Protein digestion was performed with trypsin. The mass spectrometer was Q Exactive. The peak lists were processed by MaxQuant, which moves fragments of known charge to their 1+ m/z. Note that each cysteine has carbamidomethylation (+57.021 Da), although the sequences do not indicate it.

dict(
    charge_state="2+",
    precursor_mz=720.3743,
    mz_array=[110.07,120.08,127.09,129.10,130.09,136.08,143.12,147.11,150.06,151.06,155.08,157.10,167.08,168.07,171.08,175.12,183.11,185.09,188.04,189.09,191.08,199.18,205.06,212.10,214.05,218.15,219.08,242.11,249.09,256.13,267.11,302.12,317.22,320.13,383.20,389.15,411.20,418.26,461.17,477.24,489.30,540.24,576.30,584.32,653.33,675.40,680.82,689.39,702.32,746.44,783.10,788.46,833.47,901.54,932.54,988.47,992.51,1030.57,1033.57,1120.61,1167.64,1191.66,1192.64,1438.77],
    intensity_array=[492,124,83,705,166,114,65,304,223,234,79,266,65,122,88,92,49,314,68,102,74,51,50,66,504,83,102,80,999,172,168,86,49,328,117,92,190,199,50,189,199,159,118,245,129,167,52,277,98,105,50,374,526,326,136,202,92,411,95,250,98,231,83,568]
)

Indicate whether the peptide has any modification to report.
Yes. The peptide carries the following: oxidation on M2.

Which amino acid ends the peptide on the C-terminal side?
K = lysine.

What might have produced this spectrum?
TM(ox)ASTVSASVATGLK
Confidence: 99%

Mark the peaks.
147.11 = y1 | 317.22 = y3 | 418.26 = y4 | 489.30 = y5 | 675.40 = y7 | 746.44 = y8 | 833.47 = y9 | 932.54 = y10 | 1033.57 = y11 | 1120.61 = y12 | 1191.66 = y13 | 249.09 = b2 | 320.13 = b3 | 129.10 = y1-H2O | 130.09 = y1-NH3 | 185.09 = b2-CH4SO | 256.13 = b3-CH4SO | 302.12 = b3-H2O | 389.15 = b4-H2O

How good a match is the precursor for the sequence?
Computed m/z 720.3741, giving +0.2 ppm error.

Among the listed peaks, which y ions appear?
y1, y3, y4, y5, y7, y8, y9, y10, y11, y12 and y13.

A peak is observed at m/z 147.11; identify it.
At m/z 147.11: y1, corresponding to the last residue (K), charge 1+.

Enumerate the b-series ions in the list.
b2 and b3.